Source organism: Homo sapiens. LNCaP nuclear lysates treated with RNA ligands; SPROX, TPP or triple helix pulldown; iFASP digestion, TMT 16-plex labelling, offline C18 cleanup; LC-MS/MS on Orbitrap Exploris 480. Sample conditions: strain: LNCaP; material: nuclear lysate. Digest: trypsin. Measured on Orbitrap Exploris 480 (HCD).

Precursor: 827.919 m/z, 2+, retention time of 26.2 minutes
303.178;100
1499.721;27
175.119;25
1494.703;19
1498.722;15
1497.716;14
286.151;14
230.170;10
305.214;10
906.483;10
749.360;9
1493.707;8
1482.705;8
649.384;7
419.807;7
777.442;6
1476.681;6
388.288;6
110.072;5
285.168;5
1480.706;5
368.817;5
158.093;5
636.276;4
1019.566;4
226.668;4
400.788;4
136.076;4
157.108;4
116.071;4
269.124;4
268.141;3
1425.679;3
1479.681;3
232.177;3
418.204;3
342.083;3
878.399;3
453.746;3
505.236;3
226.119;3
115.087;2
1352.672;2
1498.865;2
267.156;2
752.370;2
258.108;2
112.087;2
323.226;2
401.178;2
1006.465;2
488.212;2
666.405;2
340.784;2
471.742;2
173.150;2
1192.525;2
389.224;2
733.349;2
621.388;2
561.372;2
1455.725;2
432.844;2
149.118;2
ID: [Acetyl]-SSK[TMTpro]QEIMSDQR
Certainty: 0.99
Modifications: acetylation on the N-terminus and a TMTpro tag on K3
Monoisotopic mass: 1653.8317 Da
Protein: ESF1 homolog (ESF1, Q9H501)
Organism: Homo sapiens
Observed mass: 1653.823 Da
Order taken from the database: S1-K3
Fragment annotation:
112.087: immonium R-17
157.108: y1-18
158.093: y1-17
175.119: y1
258.108: int(QE)
285.168: y2-18
286.151: y2-17
303.178: y2
305.214: cleaved tag
401.178: y3-17
418.204: y3
453.746: b5^2
488.212: y4-17
505.236: y4
621.388: a3
636.276: y5
649.384: b3
749.360: y6
777.442: b4
878.399: y7
906.483: b5
1006.465: y8
1019.566: b6
1352.672: b9